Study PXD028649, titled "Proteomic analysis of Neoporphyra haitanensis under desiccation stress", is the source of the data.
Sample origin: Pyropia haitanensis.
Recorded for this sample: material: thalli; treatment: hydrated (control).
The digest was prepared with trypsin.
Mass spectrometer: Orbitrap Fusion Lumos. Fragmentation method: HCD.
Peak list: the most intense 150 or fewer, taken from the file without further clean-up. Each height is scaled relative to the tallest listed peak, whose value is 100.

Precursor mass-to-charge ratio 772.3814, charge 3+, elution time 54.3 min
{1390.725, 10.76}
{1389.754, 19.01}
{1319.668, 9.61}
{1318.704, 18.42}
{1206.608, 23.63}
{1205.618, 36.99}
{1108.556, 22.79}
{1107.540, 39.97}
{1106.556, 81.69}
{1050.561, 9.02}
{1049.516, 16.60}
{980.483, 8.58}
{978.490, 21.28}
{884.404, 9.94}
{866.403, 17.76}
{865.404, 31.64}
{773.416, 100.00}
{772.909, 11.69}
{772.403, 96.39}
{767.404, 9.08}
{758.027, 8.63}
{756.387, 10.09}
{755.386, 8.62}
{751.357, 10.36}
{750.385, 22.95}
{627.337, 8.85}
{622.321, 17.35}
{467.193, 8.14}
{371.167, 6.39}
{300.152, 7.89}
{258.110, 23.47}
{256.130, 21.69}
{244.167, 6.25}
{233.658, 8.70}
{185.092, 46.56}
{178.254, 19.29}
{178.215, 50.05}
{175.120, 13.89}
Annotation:
175.120 → y1 +R
622.321 → y6
750.385 → y7 +Q
865.404 → y8 +D
978.490 → y9 +L
1049.516 → y10 +A
1106.556 → y11 +G
1205.618 → y12 +V
1318.704 → y13 +L
1389.754 → y14 +A
185.092 → b2 +(ac)-AA
256.130 → b3 +A
467.193 → b6-H2O
258.110 → internal AAD
866.403 → y8 M+1
Assignment: (ac)-AAADGGGGGGAAAALVGALDQGTTSTR
Conf.: 0.90
Runners-up: none close
Monoisotopic mass: 2314.1149 Da; Mass error: +3.2 ppm; Share of listed intensity explained: 44%; Protein: glycerol kinase (T1UNU8); Measured neutral mass: 2314.122 Da; Order not fixed by the main ion series: A1-A2, D4-A13, G22-T26